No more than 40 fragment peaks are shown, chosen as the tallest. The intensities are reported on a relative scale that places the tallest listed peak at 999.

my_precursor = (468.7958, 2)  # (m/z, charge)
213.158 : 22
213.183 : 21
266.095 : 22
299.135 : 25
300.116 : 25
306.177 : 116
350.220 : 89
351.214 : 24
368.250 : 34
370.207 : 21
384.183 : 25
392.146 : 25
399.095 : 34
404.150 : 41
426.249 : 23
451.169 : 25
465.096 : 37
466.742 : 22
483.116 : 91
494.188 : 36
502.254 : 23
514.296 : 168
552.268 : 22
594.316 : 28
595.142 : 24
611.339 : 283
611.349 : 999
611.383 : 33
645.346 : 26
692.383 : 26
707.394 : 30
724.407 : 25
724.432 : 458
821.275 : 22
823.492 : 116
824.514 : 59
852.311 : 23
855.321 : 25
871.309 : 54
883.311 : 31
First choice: IVIPIRPE
Estimated confidence: high
Matched intensity: 60% | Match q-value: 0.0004 | Source protein: tRNA (cytidine(34)-2'-O)-methyltransferase (trmL, A0A0H3C4U6) | Protein positions: 119-126 | Measured neutral mass: 935.577 Da | Residues the ladder does not order: I5-E8
Identified fragments: 611.349 y5 | 724.432 y6 | 514.296 y4 | 823.492 y7 | 306.177 y5(2+) | 594.316 y5-NH3 | 384.183 y3-NH3 | 213.158 b2

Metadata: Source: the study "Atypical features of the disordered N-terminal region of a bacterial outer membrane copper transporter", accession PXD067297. The sample is from Caulobacter vibrioides NA1000. Experimental condition: strain: NA1000; medium: PYE. Digested with trypsin. Spectra from timsTOF Pro.